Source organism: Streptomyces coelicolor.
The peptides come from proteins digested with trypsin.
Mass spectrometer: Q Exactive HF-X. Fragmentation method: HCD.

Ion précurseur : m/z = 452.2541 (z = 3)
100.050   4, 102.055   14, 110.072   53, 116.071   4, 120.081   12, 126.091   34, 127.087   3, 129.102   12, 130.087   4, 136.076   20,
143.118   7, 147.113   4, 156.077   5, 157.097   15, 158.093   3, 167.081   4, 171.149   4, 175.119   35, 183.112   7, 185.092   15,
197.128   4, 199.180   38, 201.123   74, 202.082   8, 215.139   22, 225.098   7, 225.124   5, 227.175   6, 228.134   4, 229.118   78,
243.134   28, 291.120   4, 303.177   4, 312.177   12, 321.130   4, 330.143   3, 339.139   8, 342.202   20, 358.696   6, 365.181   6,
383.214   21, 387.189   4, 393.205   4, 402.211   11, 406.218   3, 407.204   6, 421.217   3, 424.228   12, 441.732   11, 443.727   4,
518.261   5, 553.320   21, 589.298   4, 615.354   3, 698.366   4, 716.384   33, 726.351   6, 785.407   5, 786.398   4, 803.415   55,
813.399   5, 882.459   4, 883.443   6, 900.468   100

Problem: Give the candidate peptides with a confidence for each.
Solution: VELIPSYK[Acetyl]AHR
Reliability: 99%

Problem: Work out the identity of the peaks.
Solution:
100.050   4 [unknown], 102.055   14 [imm E], 110.072   53 [imm H], 116.071   4 [unknown], 120.081   12 [unknown], 126.091   34 [imm K(ac)-NH3], 127.087   3 [unknown], 129.102   12 [unknown], 130.087   4 [unknown], 136.076   20 [imm Y],
143.118   7 [imm K(ac)], 147.113   4 [unknown], 156.077   5 [unknown], 157.097   15 [internal PS-CO], 158.093   3 [y_1-NH3], 167.081   4 [internal PS-H2O], 171.149   4 [unknown], 175.119   35 [y_1], 183.112   7 [unknown], 185.092   15 [internal PS],
197.128   4 [unknown], 199.180   38 [internal LI-CO], 201.123   74 [a_2], 202.082   8 [unknown], 215.139   22 [internal EL-CO], 225.098   7 [unknown], 225.124   5 [internal EL-H2O], 227.175   6 [internal LI], 228.134   4 [unknown], 229.118   78 [b_2],
243.134   28 [internal EL], 291.120   4 [unknown], 303.177   4 [unknown], 312.177   12 [y_2], 321.130   4 [unknown], 330.143   3 [unknown], 339.139   8 [unknown], 342.202   20 [b_3], 358.696   6 [y_5++], 365.181   6 [unknown],
383.214   21 [y_3], 387.189   4 [unknown], 393.205   4 [y_6-H2O++], 402.211   11 [y_6++], 406.218   3 [unknown], 407.204   6 [unknown], 421.217   3 [unknown], 424.228   12 [unknown], 441.732   11 [y_7-H2O++], 443.727   4 [unknown],
518.261   5 [internal PSYK[Acetyl]], 553.320   21 [y_4], 589.298   4 [internal PSYK[Acetyl]A], 615.354   3 [unknown], 698.366   4 [unknown], 716.384   33 [y_5], 726.351   6 [unknown], 785.407   5 [y_6-H2O], 786.398   4 [unknown], 803.415   55 [y_6],
813.399   5 [unknown], 882.459   4 [y_7-H2O], 883.443   6 [y_7-NH3], 900.468   100 [y_7]

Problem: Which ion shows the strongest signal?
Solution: At m/z 900.468: y_7, corresponding to the last 7 residues (PSYKAHR), charge 1+.